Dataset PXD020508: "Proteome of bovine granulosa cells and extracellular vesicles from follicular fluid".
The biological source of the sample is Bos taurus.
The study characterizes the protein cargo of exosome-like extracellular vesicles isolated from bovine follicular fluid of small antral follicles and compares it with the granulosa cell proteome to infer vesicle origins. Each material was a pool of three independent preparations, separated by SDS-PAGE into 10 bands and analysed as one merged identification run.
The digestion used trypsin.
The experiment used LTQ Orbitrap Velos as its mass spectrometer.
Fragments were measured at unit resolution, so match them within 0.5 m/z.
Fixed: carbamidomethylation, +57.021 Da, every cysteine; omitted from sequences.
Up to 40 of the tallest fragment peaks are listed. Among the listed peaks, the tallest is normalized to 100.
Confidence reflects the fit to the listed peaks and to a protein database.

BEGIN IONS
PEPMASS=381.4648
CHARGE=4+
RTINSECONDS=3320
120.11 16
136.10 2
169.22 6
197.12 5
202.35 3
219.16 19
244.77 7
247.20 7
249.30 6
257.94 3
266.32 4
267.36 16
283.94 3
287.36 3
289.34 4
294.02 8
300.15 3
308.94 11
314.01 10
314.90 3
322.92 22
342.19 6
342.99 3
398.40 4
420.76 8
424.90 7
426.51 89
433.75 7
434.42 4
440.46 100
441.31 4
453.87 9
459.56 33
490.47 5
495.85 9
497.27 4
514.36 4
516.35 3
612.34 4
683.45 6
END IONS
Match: FVRIQPVAWHNR - 99%
PTMs: none | Calculated monoisotopic mass: 1521.8317 Da | Error: -1.1 ppm | Share of listed intensity explained: 70% | Bond coverage: 7 of 11 | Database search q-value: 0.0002 | Protein match: Lactadherin (MFGE8, Q95114) | Protein's organism: Bos taurus | Observed mass: 1521.830 Da | Order not fixed by the main ion series: R3-I4, P6-V7, W9-H10, N11-R12
Fragment assignments:
289.34,y2
612.34,y4
683.45,y5
440.46,y7(2+)
294.02,y7(3+)
459.56,y11(3+)
247.20,b2
516.35,b4
322.92,b5(2+)
420.76,b7(2+)
314.01,b5-18(2+)
219.16,a2
426.51,y3 or y10(3+)
120.11,imm F